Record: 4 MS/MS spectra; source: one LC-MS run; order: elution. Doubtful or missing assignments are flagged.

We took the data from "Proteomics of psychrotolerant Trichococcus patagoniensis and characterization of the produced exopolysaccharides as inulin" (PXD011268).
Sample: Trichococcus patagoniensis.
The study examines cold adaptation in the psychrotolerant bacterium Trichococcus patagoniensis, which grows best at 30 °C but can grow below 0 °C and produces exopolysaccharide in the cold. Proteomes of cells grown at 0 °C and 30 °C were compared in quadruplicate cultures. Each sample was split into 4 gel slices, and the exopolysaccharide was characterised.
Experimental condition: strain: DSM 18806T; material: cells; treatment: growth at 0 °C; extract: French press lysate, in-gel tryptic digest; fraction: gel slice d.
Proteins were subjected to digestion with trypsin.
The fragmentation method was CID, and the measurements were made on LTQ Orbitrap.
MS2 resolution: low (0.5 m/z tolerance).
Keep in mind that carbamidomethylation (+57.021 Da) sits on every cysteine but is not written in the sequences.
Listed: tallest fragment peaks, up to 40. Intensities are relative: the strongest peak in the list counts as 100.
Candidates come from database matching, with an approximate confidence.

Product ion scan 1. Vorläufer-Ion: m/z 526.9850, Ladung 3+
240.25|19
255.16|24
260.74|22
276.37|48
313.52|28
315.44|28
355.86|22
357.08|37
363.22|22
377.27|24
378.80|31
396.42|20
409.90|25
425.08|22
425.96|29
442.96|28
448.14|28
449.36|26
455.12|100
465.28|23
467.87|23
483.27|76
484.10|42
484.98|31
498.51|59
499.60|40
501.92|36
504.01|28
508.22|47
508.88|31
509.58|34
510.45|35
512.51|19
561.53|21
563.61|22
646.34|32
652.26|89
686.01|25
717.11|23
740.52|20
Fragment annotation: {"276.37": "y_2 +TR", "498.51": "b_5", "363.22": "b_7²⁺ +II"}
Top hit: NKAAIIITHIIDTR (30%)

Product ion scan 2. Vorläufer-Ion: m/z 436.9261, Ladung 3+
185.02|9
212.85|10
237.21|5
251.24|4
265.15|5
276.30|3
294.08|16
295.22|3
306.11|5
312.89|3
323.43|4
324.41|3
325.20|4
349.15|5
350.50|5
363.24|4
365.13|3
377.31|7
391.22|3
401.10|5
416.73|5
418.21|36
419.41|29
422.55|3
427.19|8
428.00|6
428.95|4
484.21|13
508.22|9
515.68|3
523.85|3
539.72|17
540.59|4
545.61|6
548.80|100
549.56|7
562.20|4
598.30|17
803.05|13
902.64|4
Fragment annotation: {"294.08": "y_2 +FK", "484.21": "y_8²⁺", "548.80": "y_9²⁺ +E", "598.30": "y_10²⁺ +V", "377.31": "b_7²⁺", "508.22": "b_9²⁺ +FD", "391.22": "y_3-H2O", "539.72": "y_9-H2O²⁺", "185.02": "a_2"}
Top hit: LVELGKIFDFK (95%)
Chemical formula: C64H101N13O16
Organism: Trichococcus patagoniensis
Residues whose order the peaks leave open: L4-I7, F8-D9, F10-K11

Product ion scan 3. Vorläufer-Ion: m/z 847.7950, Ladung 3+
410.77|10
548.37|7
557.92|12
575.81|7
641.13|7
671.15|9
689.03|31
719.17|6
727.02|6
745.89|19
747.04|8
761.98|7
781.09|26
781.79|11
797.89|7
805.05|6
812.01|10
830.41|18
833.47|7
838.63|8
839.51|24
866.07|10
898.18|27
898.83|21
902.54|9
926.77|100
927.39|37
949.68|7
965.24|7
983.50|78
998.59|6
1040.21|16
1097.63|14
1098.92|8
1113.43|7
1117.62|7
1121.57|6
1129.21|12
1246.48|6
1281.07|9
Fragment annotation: {"727.02": "y_16²⁺", "898.83": "y_19²⁺ +PVM[Oxidation]", "926.77": "y_20²⁺ +G", "983.50": "y_21²⁺ +I", "1040.21": "y_22²⁺ +I", "1097.63": "y_23²⁺ +D", "781.09": "y_24³⁺ +F", "1113.43": "b_23²⁺"}
Top hit: SIFDIIGPVM[Oxidation]VGPSSSHTAGALALGK (90%)
Chemical formula: C113H185N29O35S
Organism: Trichococcus patagoniensis
Residues whose order the peaks leave open: S1-I2, P8-M10, V11-A23, L24-K26

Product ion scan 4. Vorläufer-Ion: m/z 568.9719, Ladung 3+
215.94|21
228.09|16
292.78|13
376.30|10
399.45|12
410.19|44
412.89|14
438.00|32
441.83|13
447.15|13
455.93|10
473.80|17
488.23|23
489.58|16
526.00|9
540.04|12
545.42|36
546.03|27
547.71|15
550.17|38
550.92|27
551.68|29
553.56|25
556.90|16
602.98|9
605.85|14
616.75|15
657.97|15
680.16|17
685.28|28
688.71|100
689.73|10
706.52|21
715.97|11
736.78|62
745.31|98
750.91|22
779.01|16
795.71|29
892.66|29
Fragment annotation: none made
Top hit: no peptide assigned